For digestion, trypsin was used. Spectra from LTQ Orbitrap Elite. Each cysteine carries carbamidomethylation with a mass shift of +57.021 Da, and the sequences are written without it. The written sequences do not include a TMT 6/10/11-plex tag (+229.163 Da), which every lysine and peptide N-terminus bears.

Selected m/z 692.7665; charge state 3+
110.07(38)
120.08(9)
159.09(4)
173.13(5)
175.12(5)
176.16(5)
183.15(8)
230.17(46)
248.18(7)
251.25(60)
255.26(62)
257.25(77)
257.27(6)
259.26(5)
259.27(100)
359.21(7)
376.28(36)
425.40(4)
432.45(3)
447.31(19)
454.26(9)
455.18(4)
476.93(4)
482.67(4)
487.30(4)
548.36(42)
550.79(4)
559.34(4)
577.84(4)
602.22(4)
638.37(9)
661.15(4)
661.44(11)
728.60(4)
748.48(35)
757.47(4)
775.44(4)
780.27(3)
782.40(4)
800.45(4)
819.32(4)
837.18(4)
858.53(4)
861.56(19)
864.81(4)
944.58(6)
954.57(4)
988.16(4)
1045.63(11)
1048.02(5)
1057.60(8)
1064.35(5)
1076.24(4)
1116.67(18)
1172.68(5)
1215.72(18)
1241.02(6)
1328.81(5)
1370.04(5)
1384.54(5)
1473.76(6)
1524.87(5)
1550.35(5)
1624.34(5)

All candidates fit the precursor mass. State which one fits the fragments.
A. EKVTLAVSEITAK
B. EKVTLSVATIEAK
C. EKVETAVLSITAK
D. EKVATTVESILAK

Option C: EKVETAVLSITAK. Compare the matched b and y ions: 5 for A, 3 for B, 12 for C and 3 for D.

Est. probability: 0.99
Annotated peaks:
whole tag 230.17
y3 548.36
y1 376.28
y5 748.48
y6 861.56
y2 447.31
b6 1116.67
b7 1215.72
y4 661.44
b5 1045.63
b1 359.21
b4 944.58
b8 1328.81